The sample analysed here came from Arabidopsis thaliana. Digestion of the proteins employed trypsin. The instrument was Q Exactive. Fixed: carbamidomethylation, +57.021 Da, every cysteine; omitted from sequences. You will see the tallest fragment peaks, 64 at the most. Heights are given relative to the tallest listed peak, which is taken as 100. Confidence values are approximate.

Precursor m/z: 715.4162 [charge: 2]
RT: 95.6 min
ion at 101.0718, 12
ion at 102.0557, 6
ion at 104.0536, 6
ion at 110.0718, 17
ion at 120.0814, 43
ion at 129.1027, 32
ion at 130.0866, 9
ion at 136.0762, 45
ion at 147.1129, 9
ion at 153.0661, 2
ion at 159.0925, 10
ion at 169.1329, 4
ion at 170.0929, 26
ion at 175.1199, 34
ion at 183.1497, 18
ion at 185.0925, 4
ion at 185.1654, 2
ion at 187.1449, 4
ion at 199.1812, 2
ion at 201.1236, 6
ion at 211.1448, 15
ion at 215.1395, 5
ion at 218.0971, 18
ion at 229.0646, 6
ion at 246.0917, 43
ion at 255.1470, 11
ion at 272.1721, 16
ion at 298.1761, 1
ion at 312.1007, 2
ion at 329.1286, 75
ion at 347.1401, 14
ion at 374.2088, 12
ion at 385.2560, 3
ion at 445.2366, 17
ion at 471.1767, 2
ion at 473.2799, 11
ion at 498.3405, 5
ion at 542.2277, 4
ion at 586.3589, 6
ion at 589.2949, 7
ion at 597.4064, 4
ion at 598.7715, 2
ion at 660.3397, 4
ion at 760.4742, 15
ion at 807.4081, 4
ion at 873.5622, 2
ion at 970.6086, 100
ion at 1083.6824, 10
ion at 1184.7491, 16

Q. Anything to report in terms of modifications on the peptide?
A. None to report.

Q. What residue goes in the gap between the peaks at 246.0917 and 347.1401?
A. Gap of 101.0484 observed, consistent with residue mass 101.0477 for threonine (T).

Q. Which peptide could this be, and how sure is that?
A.
1. NMTLPIYVLLPR [very strong]

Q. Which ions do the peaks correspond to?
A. imm(M) = 104.0536, imm(Y) = 136.0762, y1 = 175.1199, LP-CO internal = 183.1497, TL-CO internal = 187.1449, LP internal = 211.1448, TL internal = 215.1395, a2 = 218.0971, b2-NH3 = 229.0646, b2 = 246.0917, y2-NH3 = 255.1470, y2 = 272.1721, b3-H2O = 329.1286, b3 = 347.1401, PIY internal = 374.2088, y3 = 385.2560, PIYV internal = 473.2799, y4 = 498.3405, PIYVL internal = 586.3589, y5 = 597.4064, y6 = 760.4742, y7 = 873.5622, y8 = 970.6086, y9 = 1083.6824, y10 = 1184.7491

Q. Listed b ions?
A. b2 and b3.

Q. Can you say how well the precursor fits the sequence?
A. From the calculated m/z, 715.4154, an error of +1.1 ppm follows.

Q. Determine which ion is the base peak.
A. That's y8 at m/z 970.6086, in other words the last 8 residues (PIYVLLPR), charge 1+.